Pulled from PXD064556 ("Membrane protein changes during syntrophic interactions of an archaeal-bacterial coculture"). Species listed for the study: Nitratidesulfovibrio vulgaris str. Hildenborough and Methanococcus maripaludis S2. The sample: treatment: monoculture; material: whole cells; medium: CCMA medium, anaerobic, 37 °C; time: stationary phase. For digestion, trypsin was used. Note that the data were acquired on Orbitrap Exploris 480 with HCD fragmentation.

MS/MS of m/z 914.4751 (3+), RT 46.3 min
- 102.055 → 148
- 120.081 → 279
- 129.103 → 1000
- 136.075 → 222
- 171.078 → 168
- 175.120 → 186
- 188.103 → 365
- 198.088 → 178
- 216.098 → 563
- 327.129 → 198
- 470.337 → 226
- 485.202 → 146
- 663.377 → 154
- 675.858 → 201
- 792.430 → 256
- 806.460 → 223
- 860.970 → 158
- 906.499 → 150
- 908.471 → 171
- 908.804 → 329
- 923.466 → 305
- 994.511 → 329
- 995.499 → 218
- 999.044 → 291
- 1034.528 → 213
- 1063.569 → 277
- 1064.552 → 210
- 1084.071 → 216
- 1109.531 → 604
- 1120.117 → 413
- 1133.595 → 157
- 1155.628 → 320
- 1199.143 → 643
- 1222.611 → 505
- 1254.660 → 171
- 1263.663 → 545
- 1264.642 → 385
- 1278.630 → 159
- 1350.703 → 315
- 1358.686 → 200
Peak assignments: 175.120: y1, 663.377: y5, 792.430: y6, 923.466: y7, 994.511: y8, 1109.531: y9, 1222.611: y10, 1350.703: y11, 675.858: y11 2+, 860.970: y14 2+, 999.044: y16 2+, 1063.569: y17 2+, 1120.117: y18 2+, 1155.628: y19 2+, 1199.143: y20 2+, 1263.663: y21 2+, 216.098: b2, 1278.630: b11, 1254.660: y21-H2O 2+, 198.088: b2-H2O, 327.129: b3-H2O, 485.202: b5-H2O, 188.103: a2, 908.471: p-H2O 3+, 908.804: p-NH3 3+, 102.055: immonium E, 120.081: immonium F, 136.075: immonium Y
Ranked matches:
1. NTESALEYLKEIKLDAMELEFVR, confident, 99%
Modified residues: none; Molecular formula: C122H197N29O40S; Monoisotopic mass: 2740.3993 Da; Backbone bonds with an ion: 16 of 22; Neutral mass: 2740.403 Da